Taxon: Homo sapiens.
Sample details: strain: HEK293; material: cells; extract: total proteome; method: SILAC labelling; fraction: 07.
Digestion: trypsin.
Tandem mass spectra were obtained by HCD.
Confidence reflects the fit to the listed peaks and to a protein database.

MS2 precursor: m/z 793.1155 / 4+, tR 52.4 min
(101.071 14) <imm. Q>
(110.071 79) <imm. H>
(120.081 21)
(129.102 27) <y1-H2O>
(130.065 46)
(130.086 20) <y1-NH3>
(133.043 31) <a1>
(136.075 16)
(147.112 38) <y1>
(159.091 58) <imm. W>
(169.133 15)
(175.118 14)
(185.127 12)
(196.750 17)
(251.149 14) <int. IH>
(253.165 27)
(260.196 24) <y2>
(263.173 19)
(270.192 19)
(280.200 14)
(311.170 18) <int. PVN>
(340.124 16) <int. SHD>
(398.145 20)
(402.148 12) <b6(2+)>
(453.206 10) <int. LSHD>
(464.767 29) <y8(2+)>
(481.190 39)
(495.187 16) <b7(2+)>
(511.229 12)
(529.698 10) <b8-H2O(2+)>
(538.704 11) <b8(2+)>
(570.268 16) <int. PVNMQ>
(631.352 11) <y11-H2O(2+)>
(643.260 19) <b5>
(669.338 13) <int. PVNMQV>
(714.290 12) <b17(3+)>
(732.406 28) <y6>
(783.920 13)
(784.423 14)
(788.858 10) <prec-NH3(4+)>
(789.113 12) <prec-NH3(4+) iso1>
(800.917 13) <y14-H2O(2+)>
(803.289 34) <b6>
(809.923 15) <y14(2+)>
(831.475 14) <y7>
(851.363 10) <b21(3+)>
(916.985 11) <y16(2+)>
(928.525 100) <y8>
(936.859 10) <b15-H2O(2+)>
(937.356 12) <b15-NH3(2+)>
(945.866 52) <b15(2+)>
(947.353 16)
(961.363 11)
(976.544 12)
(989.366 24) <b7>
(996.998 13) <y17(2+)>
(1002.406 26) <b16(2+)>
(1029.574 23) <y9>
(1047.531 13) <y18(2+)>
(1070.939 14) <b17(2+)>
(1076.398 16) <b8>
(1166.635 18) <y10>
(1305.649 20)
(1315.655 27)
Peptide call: C(+57.02)PNRDC(+57.02)WSTC(+57.02)TLSHDIHTPVNMQVLK, almost certain, 99%
Modified residues: carbamidomethylation on C1, carbamidomethylation on C6 and carbamidomethylation on C10; Elemental formula: C132H209N41O42S4; Calculated monoisotopic mass: 3168.4362 Da; Matched intensity: 70%; Protein match: Zinc finger CCCH-type antiviral protein 1-like (ZC3HAV1L, Q96H79); Protein positions: 116-141; Species: Homo sapiens; Measured neutral mass: 3168.433 Da